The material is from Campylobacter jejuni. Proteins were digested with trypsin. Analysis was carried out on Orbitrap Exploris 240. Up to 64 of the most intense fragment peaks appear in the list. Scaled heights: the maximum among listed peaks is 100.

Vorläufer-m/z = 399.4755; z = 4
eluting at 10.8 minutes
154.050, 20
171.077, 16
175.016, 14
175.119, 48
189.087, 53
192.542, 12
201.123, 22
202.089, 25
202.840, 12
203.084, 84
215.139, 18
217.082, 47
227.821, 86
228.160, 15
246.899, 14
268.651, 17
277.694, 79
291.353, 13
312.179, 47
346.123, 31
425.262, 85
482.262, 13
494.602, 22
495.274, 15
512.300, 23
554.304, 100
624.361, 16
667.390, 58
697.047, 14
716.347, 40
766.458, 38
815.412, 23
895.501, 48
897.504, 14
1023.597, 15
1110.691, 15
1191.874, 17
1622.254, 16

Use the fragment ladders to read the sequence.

The precursor has m/z 399.4755 and charge 4+, which gives a neutral mass of 1593.873 Da.

y series, C-terminal end first, starting from the mass of water plus a proton (19.018):
y1 175.119: +156.101 = R
y2 312.179: +137.060 = H
y3 425.262: +113.083 = L/I
y4 554.304: +129.042 = E
y5 667.390: +113.086 = L/I
y6 766.458: +99.068 = V
y7 895.501: +129.043 = E
y8 1023.597: +128.096 = K
From the last y ion to the intact peptide (MH+): 571.28 = a gap, not read here

These steps get as far as {571.28}KEVLELHR, leaving the gaps open. L stands for leucine or isoleucine, which have the same mass.

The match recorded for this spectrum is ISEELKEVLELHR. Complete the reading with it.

Gap 571.28 -> ISEEL (571.285)
Its calculated mass is 1593.873 Da, and the precursor gives 1593.873.

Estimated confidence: secure, 99%
Peaks accounted for: 554.304: y4 | 425.262: y3 | 667.390: y5 | 189.087: SE-CO internal | 175.119: y1 | 895.501: y7 | 312.179: y2 | 217.082: SE internal | 766.458: y6 | 346.123: SEE internal | 512.300: y8++ | 201.123: b2 | 494.602: y12+++ | 268.651: y4-H2O++ | 624.361: y10-H2O++ | 1023.597: y8